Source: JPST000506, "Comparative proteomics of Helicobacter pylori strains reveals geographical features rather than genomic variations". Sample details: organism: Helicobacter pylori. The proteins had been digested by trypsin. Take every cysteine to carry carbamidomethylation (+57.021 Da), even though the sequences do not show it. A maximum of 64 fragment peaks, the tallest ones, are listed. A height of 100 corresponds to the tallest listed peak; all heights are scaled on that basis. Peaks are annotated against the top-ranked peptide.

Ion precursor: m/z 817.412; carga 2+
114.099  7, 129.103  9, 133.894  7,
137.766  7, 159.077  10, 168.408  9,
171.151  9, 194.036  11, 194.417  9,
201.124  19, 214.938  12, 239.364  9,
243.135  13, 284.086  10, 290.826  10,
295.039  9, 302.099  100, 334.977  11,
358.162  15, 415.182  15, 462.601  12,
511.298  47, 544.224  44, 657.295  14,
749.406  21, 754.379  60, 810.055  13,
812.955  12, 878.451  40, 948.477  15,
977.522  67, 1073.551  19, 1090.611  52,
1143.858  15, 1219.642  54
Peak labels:
  511.298 y4
  749.406 y6
  878.451 y7
  977.522 y8
  1090.611 y9
  1219.642 y10
  302.099 b3
  415.182 b4
  544.224 b5
  129.103 y1-H2O
  284.086 b3-H2O
  159.077 a2
  243.135 internal IE
  358.162 internal DIE
What it could be:
* DADIEIVETHHNLK, probability 0.99
Modified residues: none | Calculated mass: 1632.8107 Da | Protein: 4-hydroxy-tetrahydrodipicolinate reductase (dapB, Q9ZLW6) | Protein positions: 138-151 | Order not fixed by the main ion series: D1-D3, T9-H10, H11-K14